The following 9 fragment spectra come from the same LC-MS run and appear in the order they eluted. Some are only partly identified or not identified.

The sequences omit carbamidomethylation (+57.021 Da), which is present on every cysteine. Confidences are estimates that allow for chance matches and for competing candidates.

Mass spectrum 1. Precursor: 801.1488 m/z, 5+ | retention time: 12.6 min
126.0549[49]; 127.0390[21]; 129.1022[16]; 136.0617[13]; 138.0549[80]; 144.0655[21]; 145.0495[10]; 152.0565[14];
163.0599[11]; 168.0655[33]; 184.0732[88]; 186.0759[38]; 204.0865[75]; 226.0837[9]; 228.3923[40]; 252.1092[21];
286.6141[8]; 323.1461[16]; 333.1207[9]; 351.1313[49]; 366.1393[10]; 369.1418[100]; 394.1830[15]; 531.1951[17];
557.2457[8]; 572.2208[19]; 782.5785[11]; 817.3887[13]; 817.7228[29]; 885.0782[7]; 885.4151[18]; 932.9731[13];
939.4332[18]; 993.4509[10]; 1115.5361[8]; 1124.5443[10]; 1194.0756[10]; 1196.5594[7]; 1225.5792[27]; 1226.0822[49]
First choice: GGHAAYGQAVNYHM[Oxidation]VNKSQAK with an N-glycan of about 1753 Da, composition not settled, taking the precursor as the M+2 isotope peak (probable)
Peaks accounted for: 252.1092 b3 +GGH, 323.1461 b4 +A, 394.1830 b5 +A, 557.2457 b6 +Y, 129.1022 y1-18, 138.0549 HexNAc fragment oxonium, 144.0655 HexNAc fragment oxonium, 168.0655 HexNAc-2H2O oxonium, 186.0759 HexNAc-H2O oxonium, 204.0865 HexNAc oxonium, 366.1393 HexHexNAc oxonium, 817.3887 Y1^3, 885.0782 Y2^3, 1225.5792 Y1^2, 817.7228 Y1^3 iso1, 885.4151 Y2^3 iso1, 1226.0822 Y1^2 iso1

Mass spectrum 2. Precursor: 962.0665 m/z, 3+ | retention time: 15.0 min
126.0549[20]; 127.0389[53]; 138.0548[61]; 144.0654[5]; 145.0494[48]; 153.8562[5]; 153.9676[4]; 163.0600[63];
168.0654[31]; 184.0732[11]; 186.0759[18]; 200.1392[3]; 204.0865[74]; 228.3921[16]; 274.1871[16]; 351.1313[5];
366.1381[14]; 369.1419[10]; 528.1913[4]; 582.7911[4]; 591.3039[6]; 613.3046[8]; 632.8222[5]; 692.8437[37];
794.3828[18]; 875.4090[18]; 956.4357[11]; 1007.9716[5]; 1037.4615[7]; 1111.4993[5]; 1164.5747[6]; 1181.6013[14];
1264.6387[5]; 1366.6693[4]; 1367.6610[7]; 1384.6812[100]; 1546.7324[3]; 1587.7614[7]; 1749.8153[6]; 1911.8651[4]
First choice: NLNN[Glycan:HexNAc2Hex8]ISHDVR (probable)
Peaks accounted for: 274.1871 y2 +VR, 613.3046 y5 +SHD, 200.1392 a2, 138.0548 HexNAc fragment oxonium, 144.0654 HexNAc fragment oxonium, 168.0654 HexNAc-2H2O oxonium, 186.0759 HexNAc-H2O oxonium, 204.0865 HexNAc oxonium, 366.1381 HexHexNAc oxonium, 528.1913 Hex2HexNAc oxonium, 591.3039 Y0^2, 692.8437 Y1^2, 794.3828 Y2^2, 875.4090 Y3^2, 956.4357 Y4^2, 1037.4615 Y5^2, 1181.6013 Y0, 1384.6812 Y1, 1587.7614 Y2, 1749.8153 Y3, 1911.8651 Y4

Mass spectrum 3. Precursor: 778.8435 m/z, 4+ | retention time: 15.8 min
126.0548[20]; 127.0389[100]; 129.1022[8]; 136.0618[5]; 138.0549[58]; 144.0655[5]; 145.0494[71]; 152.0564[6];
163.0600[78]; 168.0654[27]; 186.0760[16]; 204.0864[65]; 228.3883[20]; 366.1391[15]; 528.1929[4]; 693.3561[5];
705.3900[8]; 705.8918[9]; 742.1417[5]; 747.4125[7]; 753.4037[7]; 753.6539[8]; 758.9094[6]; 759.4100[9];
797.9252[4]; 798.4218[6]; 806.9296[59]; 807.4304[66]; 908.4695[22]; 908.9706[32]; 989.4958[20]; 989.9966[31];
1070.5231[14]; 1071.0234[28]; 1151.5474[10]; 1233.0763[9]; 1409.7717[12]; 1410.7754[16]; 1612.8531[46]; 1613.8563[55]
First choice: no peptide assigned

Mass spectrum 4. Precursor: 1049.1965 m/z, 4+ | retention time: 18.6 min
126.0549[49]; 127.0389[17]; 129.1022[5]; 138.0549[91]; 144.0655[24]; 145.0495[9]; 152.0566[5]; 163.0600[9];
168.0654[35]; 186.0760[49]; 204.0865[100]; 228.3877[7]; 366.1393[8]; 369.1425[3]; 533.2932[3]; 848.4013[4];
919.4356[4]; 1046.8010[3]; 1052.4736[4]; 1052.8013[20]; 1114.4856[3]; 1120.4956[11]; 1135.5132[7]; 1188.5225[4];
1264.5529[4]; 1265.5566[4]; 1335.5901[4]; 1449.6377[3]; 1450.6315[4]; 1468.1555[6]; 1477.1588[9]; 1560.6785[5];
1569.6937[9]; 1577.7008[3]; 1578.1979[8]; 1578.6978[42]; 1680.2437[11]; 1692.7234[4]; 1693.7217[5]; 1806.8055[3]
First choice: unassigned

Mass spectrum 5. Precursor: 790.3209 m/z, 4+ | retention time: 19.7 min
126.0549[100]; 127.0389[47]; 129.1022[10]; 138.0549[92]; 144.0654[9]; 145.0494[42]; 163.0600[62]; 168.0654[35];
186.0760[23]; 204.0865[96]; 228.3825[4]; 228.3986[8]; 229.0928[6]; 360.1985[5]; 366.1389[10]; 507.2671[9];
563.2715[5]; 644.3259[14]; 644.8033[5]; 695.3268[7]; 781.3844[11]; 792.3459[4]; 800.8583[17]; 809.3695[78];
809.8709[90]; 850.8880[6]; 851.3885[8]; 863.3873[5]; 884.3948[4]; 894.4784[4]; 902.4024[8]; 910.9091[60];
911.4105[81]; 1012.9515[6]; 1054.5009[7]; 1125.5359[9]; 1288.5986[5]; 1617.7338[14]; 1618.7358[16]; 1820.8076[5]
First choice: N[Glycan:HexNAc2Hex7]NTYACLHHFANR (probable)
Peaks accounted for: 360.1985 y3 +ANR, 507.2671 y4 +F, 644.3259 y5 +H, 781.3844 y6 +H, 1054.5009 y8 +CL, 1125.5359 y9 +A, 563.2715 y9^2, 1288.5986 y10 +Y, 644.8033 y10^2, 695.3268 y11^2 +T, 229.0928 b2 +NN, 138.0549 HexNAc fragment oxonium, 144.0654 HexNAc fragment oxonium, 168.0654 HexNAc-2H2O oxonium, 186.0760 HexNAc-H2O oxonium, 204.0865 HexNAc oxonium, 366.1389 HexHexNAc oxonium, 809.3695 Y0^2, 910.9091 Y1^2, 1617.7338 Y0, 1820.8076 Y1, 809.8709 Y0^2 iso1, 911.4105 Y1^2 iso1, 1618.7358 Y0 iso1

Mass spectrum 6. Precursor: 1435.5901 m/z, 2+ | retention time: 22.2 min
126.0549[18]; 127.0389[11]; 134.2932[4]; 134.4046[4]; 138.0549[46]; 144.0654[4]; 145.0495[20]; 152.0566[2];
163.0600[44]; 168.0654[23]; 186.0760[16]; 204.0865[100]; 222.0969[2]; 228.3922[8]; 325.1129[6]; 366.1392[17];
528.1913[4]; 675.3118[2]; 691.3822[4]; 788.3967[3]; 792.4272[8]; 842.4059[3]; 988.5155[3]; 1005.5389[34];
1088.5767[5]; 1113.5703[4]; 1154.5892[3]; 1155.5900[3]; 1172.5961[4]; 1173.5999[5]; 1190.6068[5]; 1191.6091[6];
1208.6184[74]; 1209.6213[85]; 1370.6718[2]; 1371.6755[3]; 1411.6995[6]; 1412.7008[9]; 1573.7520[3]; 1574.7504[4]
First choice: N[Glycan:HexNAc2Hex9]VTSCILAK (probable)
Peaks accounted for: 691.3822 y6, 792.4272 y7 +T, 675.3118 b6, 788.3967 b7 +L, 842.4059 b8-17, 138.0549 HexNAc fragment oxonium, 144.0654 HexNAc fragment oxonium, 168.0654 HexNAc-2H2O oxonium, 186.0760 HexNAc-H2O oxonium, 204.0865 HexNAc oxonium, 366.1392 HexHexNAc oxonium, 528.1913 Hex2HexNAc oxonium, 1005.5389 Y0, 1208.6184 Y1, 1411.6995 Y2, 1573.7520 Y3, 1209.6213 Y1 iso1, 1412.7008 Y2 iso1, 1574.7504 Y3 iso1

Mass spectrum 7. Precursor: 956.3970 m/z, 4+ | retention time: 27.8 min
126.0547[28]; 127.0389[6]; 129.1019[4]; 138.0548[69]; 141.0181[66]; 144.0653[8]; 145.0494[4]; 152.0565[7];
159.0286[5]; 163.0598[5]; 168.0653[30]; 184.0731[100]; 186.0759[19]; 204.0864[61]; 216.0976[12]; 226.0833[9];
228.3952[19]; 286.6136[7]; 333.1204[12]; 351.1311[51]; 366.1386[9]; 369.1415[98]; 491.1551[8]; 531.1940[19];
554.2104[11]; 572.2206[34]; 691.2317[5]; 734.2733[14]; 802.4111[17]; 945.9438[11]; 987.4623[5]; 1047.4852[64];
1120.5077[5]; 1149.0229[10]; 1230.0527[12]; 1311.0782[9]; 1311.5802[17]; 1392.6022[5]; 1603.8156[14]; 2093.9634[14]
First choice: unknown

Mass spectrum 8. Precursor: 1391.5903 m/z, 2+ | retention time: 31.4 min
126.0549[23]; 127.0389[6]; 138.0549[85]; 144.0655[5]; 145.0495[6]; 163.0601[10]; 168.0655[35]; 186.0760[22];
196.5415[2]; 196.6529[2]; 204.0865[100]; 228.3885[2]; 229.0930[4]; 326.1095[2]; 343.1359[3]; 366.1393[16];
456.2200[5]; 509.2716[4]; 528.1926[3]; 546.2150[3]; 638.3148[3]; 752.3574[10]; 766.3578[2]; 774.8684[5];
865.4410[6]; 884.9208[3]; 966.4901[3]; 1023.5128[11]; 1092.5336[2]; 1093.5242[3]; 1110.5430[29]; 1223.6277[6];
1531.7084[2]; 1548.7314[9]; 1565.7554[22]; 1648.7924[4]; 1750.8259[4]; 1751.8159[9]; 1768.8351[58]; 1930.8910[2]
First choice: NNN[Glycan:HexNAc2Hex5]ISGTLNENTFK (probable)
Peaks accounted for: 509.2716 y4, 638.3148 y5 +E, 752.3574 y6 +N, 865.4410 y7 +L, 966.4901 y8 +T, 1023.5128 y9 +G, 1110.5430 y10 +S, 1223.6277 y11 +I, 229.0930 b2 +NN, 343.1359 b3 +N, 456.2200 b4 +I, 1092.5336 y10-18, 1093.5242 y10-17, 326.1095 b3-17, 138.0549 HexNAc fragment oxonium, 144.0655 HexNAc fragment oxonium, 168.0655 HexNAc-2H2O oxonium, 186.0760 HexNAc-H2O oxonium, 204.0865 HexNAc oxonium, 366.1393 HexHexNAc oxonium, 528.1926 Hex2HexNAc oxonium, 884.9208 Y1^2, 1565.7554 Y0, 1768.8351 Y1

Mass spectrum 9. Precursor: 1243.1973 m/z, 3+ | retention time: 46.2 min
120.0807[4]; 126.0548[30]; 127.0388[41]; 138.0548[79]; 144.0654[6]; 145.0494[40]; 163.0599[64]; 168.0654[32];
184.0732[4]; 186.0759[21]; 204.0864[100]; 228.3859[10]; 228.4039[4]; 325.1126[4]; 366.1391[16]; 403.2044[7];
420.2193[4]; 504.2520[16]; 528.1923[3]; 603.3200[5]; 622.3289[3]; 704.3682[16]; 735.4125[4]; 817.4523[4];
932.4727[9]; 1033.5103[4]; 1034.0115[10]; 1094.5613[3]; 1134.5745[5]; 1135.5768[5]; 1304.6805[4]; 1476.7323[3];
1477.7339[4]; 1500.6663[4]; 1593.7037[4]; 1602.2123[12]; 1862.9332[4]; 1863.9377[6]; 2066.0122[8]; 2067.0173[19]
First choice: ISFNQGDGIN[Glycan:HexNAc2Hex9]ITVTGGNR (probable)
Peaks accounted for: 403.2044 y4, 504.2520 y5 +T, 603.3200 y6 +V, 704.3682 y7 +T, 817.4523 y8 +I, 138.0548 HexNAc fragment oxonium, 144.0654 HexNAc fragment oxonium, 168.0654 HexNAc-2H2O oxonium, 186.0759 HexNAc-H2O oxonium, 204.0864 HexNAc oxonium, 366.1391 HexHexNAc oxonium, 528.1923 Hex2HexNAc oxonium, 1033.5103 Y1^2, 1862.9332 Y0, 2066.0122 Y1, 120.0807 imm(F), 1034.0115 Y1^2 iso1, 1863.9377 Y0 iso1

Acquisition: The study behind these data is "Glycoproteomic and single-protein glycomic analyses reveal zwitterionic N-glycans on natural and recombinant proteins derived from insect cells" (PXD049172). The study's record names Spodoptera frugiperda and Trichoplusia ni. Qualitative glycoproteomic survey of the native N-glycoproteome of insect cell lines used for recombinant protein production, looking for non-human glycan features such as phosphorylcholine and glucuronic acid. Whole-cell tryptic digests were enriched for glycopeptides by ion-pairing HILIC, and individual fractions were analysed by LC-MS/MS. These runs are fractions of a single pooled Sf9 sample. Experimental condition: strain: Sf9; material: whole cell lysate; medium: IPL-41 medium without additives; time: 4 days; extract: tryptic glycopeptides, IP-HILIC enriched; fraction: IP-HILIC fraction 37. Digestion protease: trypsin. Instrument | Orbitrap Exploris 480.